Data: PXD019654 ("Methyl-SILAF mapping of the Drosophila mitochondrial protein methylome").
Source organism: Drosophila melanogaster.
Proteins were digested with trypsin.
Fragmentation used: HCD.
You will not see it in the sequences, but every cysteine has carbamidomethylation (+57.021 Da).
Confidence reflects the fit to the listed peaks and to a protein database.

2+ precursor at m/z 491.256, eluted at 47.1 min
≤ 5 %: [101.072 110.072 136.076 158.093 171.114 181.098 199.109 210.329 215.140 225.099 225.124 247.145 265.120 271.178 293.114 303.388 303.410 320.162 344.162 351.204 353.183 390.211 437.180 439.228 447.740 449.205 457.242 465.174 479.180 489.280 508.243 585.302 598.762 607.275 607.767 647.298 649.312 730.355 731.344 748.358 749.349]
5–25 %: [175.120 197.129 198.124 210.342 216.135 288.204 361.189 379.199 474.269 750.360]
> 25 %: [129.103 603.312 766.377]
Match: SKYEGELR (0.99)
Modifications: none
Elemental formula: C42H68N12O15
Calculated monoisotopic mass: 980.4927 Da
Intensity explained: 59%
Backbone bonds with an ion: 6 of 7
Measured neutral mass: 980.497 Da
Order not shown by the fragments: G5-E6
Peak assignments: 136.076 [immonium Y], 158.093 [y(1)-17], 175.120 [y(1)], 198.124 [b(2)-18], 199.109 [b(2)-17], 216.135 [b(2)], 265.120 [int(YE-28)], 271.178 [y(2)-17], 288.204 [y(2)], 293.114 [int(YE)], 351.204 [a(3)], 361.189 [b(3)-18], 379.199 [b(3)], 439.228 [y(7)-17^2+], 447.740 [y(7)^2+], 457.242 [y(4)-17], 474.269 [y(4)], 479.180 [int(YEGE)], 508.243 [b(4)], 585.302 [y(5)-18], 603.312 [y(5)], 749.349 [y(6)-17], 766.377 [y(6)]
Probable second peptide in the scan: ELQESHTCVTNR, 3+, precursor 491.90. Ions: 390.211 [y(3)], 489.280 [y(4)], 649.312 [y(5)], 750.360 [y(6)]